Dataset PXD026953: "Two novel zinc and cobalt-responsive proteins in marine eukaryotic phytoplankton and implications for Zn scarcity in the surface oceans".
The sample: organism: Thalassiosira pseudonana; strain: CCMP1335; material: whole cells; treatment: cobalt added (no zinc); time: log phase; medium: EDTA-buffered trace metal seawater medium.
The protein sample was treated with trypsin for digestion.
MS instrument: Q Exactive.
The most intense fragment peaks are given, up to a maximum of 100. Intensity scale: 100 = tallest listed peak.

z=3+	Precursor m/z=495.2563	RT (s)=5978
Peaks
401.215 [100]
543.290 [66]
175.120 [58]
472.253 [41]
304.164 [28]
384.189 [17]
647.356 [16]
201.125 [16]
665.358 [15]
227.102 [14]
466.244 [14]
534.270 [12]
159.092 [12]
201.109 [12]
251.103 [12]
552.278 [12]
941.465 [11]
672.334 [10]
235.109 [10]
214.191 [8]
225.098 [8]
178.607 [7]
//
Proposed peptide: DLVHSLFEAAPER 99%
Molecular formula: C66H102N18O21
Error: +0.3 ppm
Intensity explained: 85%
Residues the ladder does not order: D1-S5
Annotated peaks:
m/z 175.120: y1
m/z 201.109: y3^2+
m/z 201.125: a2
m/z 225.098: int HS
m/z 227.102: int PE
m/z 304.164: y2
m/z 384.189: y3-NH3
m/z 401.215: y3
m/z 472.253: y4
m/z 534.270: b5-H2O
m/z 543.290: y5
m/z 552.278: b5
m/z 647.356: b6-H2O
m/z 665.358: b6
m/z 672.334: y6